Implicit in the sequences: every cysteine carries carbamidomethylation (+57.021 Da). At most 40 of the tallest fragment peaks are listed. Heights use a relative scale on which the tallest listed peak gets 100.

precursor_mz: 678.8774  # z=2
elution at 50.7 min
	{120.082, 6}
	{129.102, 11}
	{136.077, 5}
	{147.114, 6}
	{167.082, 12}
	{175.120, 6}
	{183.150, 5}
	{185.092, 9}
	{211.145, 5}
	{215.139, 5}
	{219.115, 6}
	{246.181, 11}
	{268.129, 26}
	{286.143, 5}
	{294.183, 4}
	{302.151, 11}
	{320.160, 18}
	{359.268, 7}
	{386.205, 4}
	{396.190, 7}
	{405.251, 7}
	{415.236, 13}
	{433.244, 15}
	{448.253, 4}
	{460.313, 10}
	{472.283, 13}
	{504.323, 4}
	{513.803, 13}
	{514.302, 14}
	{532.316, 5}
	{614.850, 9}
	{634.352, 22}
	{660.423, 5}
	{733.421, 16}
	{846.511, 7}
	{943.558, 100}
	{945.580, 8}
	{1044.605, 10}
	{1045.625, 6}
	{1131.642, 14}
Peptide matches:
1. GAPSTPLVSVATTR: 99%
Intensity explained: 64%
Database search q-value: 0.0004
Residues the ladder does not order: G1-A2, S9-V10, A11-T13
Annotated peaks: 175.120 y1, 448.253 y4, 634.352 y6, 733.421 y7, 846.511 y8, 943.558 y9, 472.283 y9++, 1044.605 y10, 1131.642 y11, 614.850 y12++, 513.803 y10-H2O++, 396.190 b5-H2O, 167.082 PS-H2O internal, 183.150 PL-CO internal, 185.092 PS internal, 211.145 PL internal, 268.129 PST-H2O internal, 286.143 PST internal, 514.302 y10-H2O++ isotope

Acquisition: Enzyme used for proteolysis: trypsin. Acquired on Q Exactive HF.